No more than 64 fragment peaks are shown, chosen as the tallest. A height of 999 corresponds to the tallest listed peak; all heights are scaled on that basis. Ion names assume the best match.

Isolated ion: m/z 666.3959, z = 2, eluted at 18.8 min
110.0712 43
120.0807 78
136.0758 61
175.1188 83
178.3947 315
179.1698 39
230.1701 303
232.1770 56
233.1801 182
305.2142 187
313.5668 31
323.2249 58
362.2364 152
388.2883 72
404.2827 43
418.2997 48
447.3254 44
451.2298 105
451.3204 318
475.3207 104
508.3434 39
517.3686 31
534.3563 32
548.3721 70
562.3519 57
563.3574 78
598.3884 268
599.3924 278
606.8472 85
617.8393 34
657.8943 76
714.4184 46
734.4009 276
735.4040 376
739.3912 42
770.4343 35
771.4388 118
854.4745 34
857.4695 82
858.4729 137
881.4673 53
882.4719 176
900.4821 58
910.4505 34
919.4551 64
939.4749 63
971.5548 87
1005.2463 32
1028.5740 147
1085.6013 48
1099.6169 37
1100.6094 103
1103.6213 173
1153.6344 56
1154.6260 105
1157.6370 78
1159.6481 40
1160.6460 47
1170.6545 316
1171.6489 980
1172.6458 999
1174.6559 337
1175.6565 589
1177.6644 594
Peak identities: 451.3204 -> y1 +K[TMTpro] | 598.3884 -> y2 +F | 770.4343 -> y4 +GD | 857.4695 -> y5 +S | 362.2364 -> b1 +[TMTpro]-G | 475.3207 -> b2 +L | 562.3519 -> b3 +S | 734.4009 -> b5 +GD | 881.4673 -> b6 +F | 447.3254 -> a2 | 534.3563 -> a3 | 120.0807 -> imm F | 305.2142 -> intact tag
Plausible peptides:
- [TMTpro]-GLSGDFK[TMTpro] 0.95
Mods: a TMTpro tag on the N-terminus and a TMTpro tag on K7
Chemical formula: C48[13C]14H100N10[15N]4O17
Theoretical neutral mass: 1330.7742 Da
Error: +2.3 ppm
Share of listed intensity explained: 17%
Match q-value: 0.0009
Neutral mass: 1330.777 Da
Stretches of unproven order: G4-D5

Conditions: Sample origin: Saccharomyces cerevisiae. Experimental condition: strain: W303; material: cells; genotype: wild type; medium: YEPD (yeast extract, peptone, glucose); method: TMT isobaric labelling. For digestion, trypsin was used. Fragmentation was done with HCD.